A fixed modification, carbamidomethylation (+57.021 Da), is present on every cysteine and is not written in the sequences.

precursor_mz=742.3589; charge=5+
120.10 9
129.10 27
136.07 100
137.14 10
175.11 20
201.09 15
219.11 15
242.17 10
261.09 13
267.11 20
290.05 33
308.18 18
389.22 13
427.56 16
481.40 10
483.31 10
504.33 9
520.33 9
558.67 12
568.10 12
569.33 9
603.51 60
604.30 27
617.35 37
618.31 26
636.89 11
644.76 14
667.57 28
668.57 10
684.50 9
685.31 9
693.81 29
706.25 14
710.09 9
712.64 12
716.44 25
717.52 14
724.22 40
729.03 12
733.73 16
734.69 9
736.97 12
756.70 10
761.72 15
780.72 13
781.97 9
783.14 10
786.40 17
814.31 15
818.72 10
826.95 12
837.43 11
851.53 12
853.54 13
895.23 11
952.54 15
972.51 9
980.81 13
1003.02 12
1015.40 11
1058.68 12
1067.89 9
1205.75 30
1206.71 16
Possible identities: no peptide assigned

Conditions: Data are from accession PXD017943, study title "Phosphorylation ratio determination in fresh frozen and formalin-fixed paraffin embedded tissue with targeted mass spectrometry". The sample was prepared from Homo sapiens. These spectra were measured on Orbitrap Fusion Lumos. Expect fragment mass errors of up to 0.5 m/z.